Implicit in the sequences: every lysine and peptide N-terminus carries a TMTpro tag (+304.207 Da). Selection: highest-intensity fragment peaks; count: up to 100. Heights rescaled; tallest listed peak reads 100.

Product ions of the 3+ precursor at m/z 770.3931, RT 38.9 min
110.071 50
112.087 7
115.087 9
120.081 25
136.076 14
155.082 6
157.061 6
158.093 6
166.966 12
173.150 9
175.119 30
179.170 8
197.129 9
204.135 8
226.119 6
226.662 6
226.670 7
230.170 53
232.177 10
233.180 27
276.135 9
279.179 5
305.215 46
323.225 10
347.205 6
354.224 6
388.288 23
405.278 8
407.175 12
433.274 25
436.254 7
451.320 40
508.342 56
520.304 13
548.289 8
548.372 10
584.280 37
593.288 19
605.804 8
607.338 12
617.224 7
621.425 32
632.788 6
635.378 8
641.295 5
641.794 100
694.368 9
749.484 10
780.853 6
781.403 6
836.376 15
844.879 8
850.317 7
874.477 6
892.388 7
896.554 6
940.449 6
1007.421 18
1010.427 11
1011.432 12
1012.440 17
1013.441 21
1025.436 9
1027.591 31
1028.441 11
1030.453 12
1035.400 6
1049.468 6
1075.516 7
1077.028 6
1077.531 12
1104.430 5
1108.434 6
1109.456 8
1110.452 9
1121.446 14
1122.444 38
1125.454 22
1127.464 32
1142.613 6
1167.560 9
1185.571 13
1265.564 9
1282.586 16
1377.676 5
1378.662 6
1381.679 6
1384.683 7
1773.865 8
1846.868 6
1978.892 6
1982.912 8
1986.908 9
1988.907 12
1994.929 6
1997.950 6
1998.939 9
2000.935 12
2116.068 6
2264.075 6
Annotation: 451.32 (y(1)+); 508.34 (y(2)+); 621.43 (y(3)+); 749.48 (y(4)+); 896.55 (y(5)+); 1027.59 (y(6)+); 1142.61 (y(7)+); 433.27 (b(1)+); 520.30 (b(2)+); 607.34 (b(3)+); 694.37 (b(4)+); 781.40 (b(5)+); 1167.56 (b(8)+); 584.28 (b(8)++); 1282.59 (b(9)+); 641.79 (b(9)++); 780.85 (b(11)++); 844.88 (b(12)++); 1265.56 (b(9)-NH3+); 632.79 (b(9)-H2O++); 405.28 (a(1)+); 407.18 (MFQ internal); 112.09 (R-NH3 immonium); 120.08 (F immonium); 305.22 (intact tag)
Suggested sequence: QSSSSRDDN(+0.98)MFQIGK
Confidence in the match: 0.99
Theoretical neutral mass: 2308.1615 Da
Intensity explained: 38%
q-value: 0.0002
From protein: Activated RNA polymerase II transcriptional coactivator p15 (SUB1, P53999)
Protein's organism: Homo sapiens
Measured neutral mass: 2308.157 Da

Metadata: Biological source: Homo sapiens. Recorded for this sample: strain: LNCaP; material: nuclear lysate. Protease for the digest: trypsin. Spectra from Orbitrap Exploris 480, fragmentation method HCD.